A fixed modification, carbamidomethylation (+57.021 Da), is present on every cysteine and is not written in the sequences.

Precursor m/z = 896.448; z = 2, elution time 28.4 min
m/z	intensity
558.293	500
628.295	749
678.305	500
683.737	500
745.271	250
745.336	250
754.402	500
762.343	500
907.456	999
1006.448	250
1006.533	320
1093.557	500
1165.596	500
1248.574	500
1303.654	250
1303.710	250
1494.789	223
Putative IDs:
- TDPSNIASVPPDYLFR 90%
Modified residues: none
Matched intensity: 34%
Bonds covered: 4 of 15
Order not shown by the fragments: T1-I6, P10-R16
What each peak is:
558.293	500	?
628.295	749	b(6)
678.305	500	?
683.737	500	?
745.271	250	?
745.336	250	?
754.402	500	?
762.343	500	?
907.456	999	y(7)
1006.448	250	?
1006.533	320	y(8)
1093.557	500	y(9)
1165.596	500	?
1248.574	500	?
1303.654	250	?
1303.710	250	?
1494.789	223	?

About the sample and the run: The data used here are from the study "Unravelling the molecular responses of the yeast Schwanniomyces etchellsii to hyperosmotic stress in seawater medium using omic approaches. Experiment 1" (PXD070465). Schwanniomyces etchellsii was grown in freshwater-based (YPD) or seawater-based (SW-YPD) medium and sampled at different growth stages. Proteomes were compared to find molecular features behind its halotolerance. Recorded for this sample: organism: Schwanniomyces etchellsii; strain: CECT 11406; material: yeast cells. Digested with trypsin. The instrument used was TripleTOF 6600+.